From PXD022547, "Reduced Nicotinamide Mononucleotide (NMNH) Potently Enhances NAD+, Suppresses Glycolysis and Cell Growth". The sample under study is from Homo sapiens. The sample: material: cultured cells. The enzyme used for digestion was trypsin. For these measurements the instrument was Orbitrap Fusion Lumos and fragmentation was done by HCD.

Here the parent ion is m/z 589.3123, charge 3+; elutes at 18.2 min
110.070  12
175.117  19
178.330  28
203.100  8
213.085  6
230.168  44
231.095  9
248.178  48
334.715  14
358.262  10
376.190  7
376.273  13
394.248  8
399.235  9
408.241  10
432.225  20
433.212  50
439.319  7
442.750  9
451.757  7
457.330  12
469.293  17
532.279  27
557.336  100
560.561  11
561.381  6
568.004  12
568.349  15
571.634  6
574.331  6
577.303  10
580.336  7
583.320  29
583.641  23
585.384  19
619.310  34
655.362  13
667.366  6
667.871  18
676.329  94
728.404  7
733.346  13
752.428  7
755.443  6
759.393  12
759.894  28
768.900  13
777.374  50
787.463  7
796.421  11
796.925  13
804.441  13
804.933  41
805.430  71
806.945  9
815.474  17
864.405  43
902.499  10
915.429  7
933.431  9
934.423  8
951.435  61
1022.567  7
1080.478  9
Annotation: 175.12: y1; 203.10: TE-28 internal; 213.09: TE-18 internal; 230.17: cleaved tag; 231.10: TE internal; 334.72: b4-18^2; 358.26: b1; 376.19: y3; 399.24: b5-18^2; 408.24: b5^2; 433.21: y4; 439.32: b2-18; 442.75: b6-18^2; 451.76: b6^2; 457.33: b2; 532.28: y5; 585.38: b3; 619.31: y6; 676.33: y7; 777.37: y8; 815.47: b5; 864.41: y9; 902.50: b6; 933.43: y10-18; 934.42: y10-17; 951.44: y10; 1080.48: y11
Best match: [TMT6plex]-KVQTESSTGSVGSNR [50%]; K[TMT6plex]VQTESSTGSVGSNR [45%]
From protein: Protein pelota homolog (PELO, Q9BRX2); Position in protein: 46-60; Species: Homo sapiens